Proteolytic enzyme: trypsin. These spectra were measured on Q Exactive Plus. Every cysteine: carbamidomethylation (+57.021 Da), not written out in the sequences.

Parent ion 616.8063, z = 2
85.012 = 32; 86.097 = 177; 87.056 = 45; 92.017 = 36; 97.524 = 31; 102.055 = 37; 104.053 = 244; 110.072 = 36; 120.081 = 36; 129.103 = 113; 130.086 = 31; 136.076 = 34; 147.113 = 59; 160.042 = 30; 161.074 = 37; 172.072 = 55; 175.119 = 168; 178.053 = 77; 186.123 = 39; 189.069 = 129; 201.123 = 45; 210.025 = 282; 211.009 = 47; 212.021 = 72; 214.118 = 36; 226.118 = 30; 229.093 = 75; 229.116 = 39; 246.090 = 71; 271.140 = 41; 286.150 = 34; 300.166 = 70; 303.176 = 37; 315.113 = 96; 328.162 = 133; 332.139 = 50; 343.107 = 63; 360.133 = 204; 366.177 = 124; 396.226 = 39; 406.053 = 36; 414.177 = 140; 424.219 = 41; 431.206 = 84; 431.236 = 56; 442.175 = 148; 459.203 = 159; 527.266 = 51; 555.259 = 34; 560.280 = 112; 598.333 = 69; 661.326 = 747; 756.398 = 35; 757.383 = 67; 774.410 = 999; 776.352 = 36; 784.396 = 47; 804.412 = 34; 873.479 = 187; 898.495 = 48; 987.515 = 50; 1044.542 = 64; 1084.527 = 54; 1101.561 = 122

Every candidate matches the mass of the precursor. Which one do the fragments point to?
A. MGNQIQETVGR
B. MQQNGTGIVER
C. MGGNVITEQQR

Result: C, MGGNVITEQQR. Matches (b and y ions) = 4 for A, 2 for B and 14 for C.

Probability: 99%
Explained peaks: 86.097 = immonium L/I, 87.056 = immonium N, 102.055 = immonium E, 104.053 = immonium M, 161.074 = a2, 172.072 = internal GN, 175.119 = y1, 186.123 = internal NV-28, 189.069 = b2, 214.118 = internal NV, 229.093 = internal GGN, 246.090 = b3, 271.140 = internal GNV, 286.150 = y2-17, 303.176 = y2, 328.162 = internal GGNV, 332.139 = a4, 343.107 = b4-17, 360.133 = b4, 431.206 = a5, 431.236 = y3, 442.175 = b5-17, 459.203 = b5, 555.259 = b6-17, 560.280 = y4, 661.326 = y5, 756.398 = y6-18, 757.383 = y6-17, 774.410 = y6, 873.479 = y7, 987.515 = y8, 1044.542 = y9, 1084.527 = y10-17, 1101.561 = y10